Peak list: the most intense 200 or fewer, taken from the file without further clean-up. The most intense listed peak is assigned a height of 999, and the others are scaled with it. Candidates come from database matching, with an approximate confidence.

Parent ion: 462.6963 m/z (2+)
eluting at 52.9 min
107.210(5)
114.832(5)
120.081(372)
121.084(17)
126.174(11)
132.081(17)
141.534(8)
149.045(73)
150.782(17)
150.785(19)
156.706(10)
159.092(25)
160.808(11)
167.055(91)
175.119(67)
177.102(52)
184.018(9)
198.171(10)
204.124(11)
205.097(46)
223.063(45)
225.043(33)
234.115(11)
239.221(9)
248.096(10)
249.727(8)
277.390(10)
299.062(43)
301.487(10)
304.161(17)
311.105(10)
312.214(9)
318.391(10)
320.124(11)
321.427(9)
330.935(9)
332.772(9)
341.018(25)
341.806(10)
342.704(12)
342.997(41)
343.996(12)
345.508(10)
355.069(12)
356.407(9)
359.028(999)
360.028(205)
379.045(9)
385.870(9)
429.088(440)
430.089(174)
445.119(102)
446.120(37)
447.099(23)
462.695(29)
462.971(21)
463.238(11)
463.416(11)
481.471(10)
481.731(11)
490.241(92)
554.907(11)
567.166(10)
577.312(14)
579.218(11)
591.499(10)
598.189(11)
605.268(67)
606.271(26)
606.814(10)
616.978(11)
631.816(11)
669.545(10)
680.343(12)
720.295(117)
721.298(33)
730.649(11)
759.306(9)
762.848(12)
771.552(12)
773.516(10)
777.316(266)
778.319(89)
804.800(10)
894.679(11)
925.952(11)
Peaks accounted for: 175.119 y1, 304.161 y2, 490.241 y3, 605.268 y4, 720.295 y5, 777.316 y6, 205.097 b2, 320.124 b3, 759.306 y6-H2O, 177.102 a2, 462.695 p^2+, 120.081 immonium F, 159.092 immonium W, 121.084 immonium F 13C, 606.271 y4 13C, 721.298 y5 13C, 778.319 y6 13C
Interpretation: FGDDWER (confidence 99%)
Calculated monoisotopic mass: 923.3773 Da
Precursor mass error: +0.8 ppm
Share of listed intensity explained: 31%
Backbone bonds with an ion: 6 of 6
Neutral mass: 923.378 Da

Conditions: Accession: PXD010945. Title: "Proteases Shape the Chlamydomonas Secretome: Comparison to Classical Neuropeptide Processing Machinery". Taxonomy: Chlamydomonas reinhardtii. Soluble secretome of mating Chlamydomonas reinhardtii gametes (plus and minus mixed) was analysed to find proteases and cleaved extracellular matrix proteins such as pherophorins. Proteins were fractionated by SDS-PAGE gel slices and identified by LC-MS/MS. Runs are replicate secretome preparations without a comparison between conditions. The proteins were cleaved with trypsin. Spectra from Orbitrap Fusion.